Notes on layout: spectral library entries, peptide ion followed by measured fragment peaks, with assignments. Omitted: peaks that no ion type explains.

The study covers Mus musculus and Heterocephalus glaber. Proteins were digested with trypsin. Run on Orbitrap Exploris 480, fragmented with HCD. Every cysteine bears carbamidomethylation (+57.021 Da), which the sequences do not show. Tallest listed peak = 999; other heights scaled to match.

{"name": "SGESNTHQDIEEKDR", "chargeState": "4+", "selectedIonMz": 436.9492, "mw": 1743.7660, "ions": [[117.066, 607, "a2"], [145.062, 857, "b2"], [159.077, 577, "internal-GE-28"], [175.119, 530, "y1"], [187.073, 490, "internal-GE"], [265.138, 283, "y4-18^2"], [290.146, 424, "y2"], [329.663, 545, "y5-18^2"], [418.243, 603, "y3"], [424.205, 397, "y10^3"], [462.218, 304, "y11^3"], [491.231, 561, "y12^3"], [508.245, 503, "y8-17^2"], [547.285, 787, "y4"], [585.283, 915, "y9^2"], [635.805, 323, "y10^2"], [636.308, 488, "y10^2+i"], [658.317, 312, "y5-18"], [676.328, 999, "y5"], [727.838, 444, "y12-17^2"], [728.328, 302, "b13^2"], [736.337, 558, "y12^2"], [736.845, 863, "y12^2+i"], [1032.504, 494, "y8"]]}
Confidence: very high

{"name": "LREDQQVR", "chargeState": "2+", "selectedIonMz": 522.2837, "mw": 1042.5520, "ions": [[158.092, 126, "y1-17"], [175.119, 551, "y1"], [253.166, 311, "b2-17"], [257.160, 114, "y2-17"], [270.193, 95, "b2"], [321.664, 115, "b5^2"], [399.233, 113, "b3"], [402.245, 71, "y3"], [457.228, 218, "y7-17^2"], [465.741, 133, "y7^2"], [497.236, 75, "b4-17"], [513.278, 169, "p-18^2"], [513.768, 400, "p-17^2"], [514.263, 999, "b4"], [530.305, 904, "y4"], [642.324, 265, "b5"], [645.330, 220, "y5"], [742.389, 104, "a6"], [756.369, 93, "y6-18"], [770.377, 337, "b6"], [774.372, 781, "y6"], [841.456, 361, "a7"], [869.444, 298, "b7"], [913.439, 257, "y7-17"]]}
Confidence: very high

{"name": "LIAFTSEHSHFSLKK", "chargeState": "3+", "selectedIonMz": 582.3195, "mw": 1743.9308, "ions": [[110.072, 138, "imm(H)"], [120.081, 302, "imm(F)"], [129.103, 819, "y1-18"], [147.114, 222, "y1"], [199.181, 999, "a2"], [227.175, 392, "b2"], [275.209, 150, "y2"], [475.324, 163, "y4"], [650.842, 305, "y11^2"], [724.371, 241, "y12^2"], [759.894, 786, "y13^2"], [846.492, 227, "y7"], [983.544, 175, "y8"]]}
Confidence: very high